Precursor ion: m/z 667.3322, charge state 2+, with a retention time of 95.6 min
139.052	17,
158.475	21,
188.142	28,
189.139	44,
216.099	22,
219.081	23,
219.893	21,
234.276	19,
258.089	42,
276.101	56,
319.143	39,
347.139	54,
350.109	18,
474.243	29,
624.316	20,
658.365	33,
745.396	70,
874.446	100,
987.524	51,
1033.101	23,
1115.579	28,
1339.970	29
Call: MSGAIESAINQGR
Conf.: 99%
PTMs: none
Theoretical neutral mass: 1332.6456 Da
Matched intensity: 69%
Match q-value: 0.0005
Neutral mass: 1332.650 Da
Residues the ladder does not order: M1-S2, A8-I9, N10-R13
Identified fragments:
139.052	17 "unknown",
158.475	21 "unknown",
188.142	28 "unknown",
189.139	44 "unknown",
216.099	22 "internal-SGA",
219.081	23 "b2",
219.893	21 "unknown",
234.276	19 "unknown",
258.089	42 "b3-H2O",
276.101	56 "b3",
319.143	39 "a4",
347.139	54 "b4",
350.109	18 "unknown",
474.243	29 "y4",
624.316	20 "unknown",
658.365	33 "y6",
745.396	70 "y7",
874.446	100 "y8",
987.524	51 "y9",
1033.101	23 "unknown",
1115.579	28 "y11",
1339.970	29 "unknown"

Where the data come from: The analysed material came from Physcomitrium patens. Experimental condition: material: protonema; treatment: low light; mixed genotypes: wild type background (plastid roGFP2 sensor line) and gr1 knockout. Proteolysis: trypsin. Measured on Q Exactive (HCD).